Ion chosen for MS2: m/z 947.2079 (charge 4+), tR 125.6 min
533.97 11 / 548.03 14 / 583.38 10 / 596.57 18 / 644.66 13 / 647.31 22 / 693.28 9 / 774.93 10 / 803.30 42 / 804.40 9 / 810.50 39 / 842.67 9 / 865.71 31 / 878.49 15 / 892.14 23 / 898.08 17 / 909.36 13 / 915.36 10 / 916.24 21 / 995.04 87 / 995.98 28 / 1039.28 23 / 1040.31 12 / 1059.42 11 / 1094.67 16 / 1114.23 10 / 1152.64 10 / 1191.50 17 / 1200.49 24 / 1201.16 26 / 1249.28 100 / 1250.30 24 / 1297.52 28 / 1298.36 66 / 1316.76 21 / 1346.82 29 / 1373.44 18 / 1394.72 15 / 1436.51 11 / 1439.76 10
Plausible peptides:
#1 YGPQYGHPPPPPPPPEYGPHADSPVLMVYGLDQSK selected as M+1 | 80%
Observed mass: 3784.802 Da (M+1 peak)
Peaks accounted for:
mz,ion
548.03,b10^2
596.57,b11^2
647.31,y6
693.28,b13^2 or y19^3
803.30,b7
804.40,b7 iso1
810.50,y7
865.71,y24^3
898.08,y25^3
909.36,y8
995.04,y28^3
1039.28,y19^2
1094.67,y20-H2O^2 or b10
1191.50,b11
1200.49,y22^2
1249.28,y23^2
1297.52,y24^2
1316.76,b25^2
1373.44,b26^2
1394.72,y26^2

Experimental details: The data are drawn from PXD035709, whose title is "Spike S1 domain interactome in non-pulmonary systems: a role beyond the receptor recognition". Biological source: Homo sapiens. Sample details: strain: HK-2 (kidney); material: cell membrane protein extract; treatment: pre-clearing control (naked protein G beads); extract: protein G bead eluate (5% SDS). The proteins were cleaved with trypsin. Precursors were fragmented using CID; instrument: LTQ. Fragment m/z values are accurate only to about 0.5.